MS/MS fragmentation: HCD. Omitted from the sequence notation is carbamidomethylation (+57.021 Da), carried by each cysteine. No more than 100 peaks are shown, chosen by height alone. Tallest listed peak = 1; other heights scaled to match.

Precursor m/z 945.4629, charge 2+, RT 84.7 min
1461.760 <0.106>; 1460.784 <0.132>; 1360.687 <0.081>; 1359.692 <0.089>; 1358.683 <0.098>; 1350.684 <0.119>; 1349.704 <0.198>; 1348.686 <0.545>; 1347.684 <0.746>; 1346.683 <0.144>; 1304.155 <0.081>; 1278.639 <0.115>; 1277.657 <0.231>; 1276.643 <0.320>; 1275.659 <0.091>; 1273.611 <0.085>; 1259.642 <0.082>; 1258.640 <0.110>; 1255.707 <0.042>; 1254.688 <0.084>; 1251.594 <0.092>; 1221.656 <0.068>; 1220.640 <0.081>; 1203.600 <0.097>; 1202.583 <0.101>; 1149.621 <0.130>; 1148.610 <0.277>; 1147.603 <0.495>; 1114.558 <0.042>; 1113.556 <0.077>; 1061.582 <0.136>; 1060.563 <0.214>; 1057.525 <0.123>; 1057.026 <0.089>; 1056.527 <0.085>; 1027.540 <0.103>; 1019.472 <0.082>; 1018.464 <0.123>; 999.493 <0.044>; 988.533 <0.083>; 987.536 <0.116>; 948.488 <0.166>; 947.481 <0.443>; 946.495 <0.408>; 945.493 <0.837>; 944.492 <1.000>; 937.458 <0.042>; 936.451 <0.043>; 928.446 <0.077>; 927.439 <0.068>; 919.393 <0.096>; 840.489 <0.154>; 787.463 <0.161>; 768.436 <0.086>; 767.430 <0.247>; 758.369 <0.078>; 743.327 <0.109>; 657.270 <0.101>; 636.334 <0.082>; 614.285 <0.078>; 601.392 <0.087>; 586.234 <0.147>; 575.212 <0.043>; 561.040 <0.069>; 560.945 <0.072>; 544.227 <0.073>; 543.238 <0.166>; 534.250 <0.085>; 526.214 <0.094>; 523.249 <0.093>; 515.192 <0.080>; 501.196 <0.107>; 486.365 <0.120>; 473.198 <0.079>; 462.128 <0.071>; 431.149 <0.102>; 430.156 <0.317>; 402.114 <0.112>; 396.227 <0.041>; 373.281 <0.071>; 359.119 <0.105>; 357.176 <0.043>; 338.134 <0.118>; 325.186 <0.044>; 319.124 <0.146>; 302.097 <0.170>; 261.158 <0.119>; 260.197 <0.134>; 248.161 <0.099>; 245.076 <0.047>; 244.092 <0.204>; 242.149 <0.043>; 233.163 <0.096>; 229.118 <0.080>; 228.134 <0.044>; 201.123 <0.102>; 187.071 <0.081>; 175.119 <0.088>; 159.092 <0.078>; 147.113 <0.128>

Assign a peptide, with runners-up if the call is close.
ADDQIAQ[Deamidated]SLCGEDLIIK, probability 99%

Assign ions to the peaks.
y1 (147.11) | b2 (187.07) | int SL (201.12) | int DL (229.12) | int QI (242.15) | int DQ (244.09) | int ED (245.08) | y2 (260.20) | b3 (302.10) | int DQI (357.18) | int DDQ (359.12) | y3 (373.28) | b4 (430.16) | int CGED (462.13) | y4 (486.37) | b5-NH3 (526.21) | b5 (543.24) | y5 (601.39) | b6 (614.29) | b7 (743.33) | y7 (787.46) | p-H2O 2+ (936.45) | y8 (947.48) | y8 M+1 (948.49) | y9 (1060.56) | y10 (1147.60) | y10 M+1 (1148.61) | y10 M+2 (1149.62) | y11-H2O (1258.64) | y11-H2O M+1 (1259.64) | y11 (1276.64) | y11 M+1 (1277.66) | y12 (1347.68) | y12 M+1 (1348.69) | y13 (1460.78)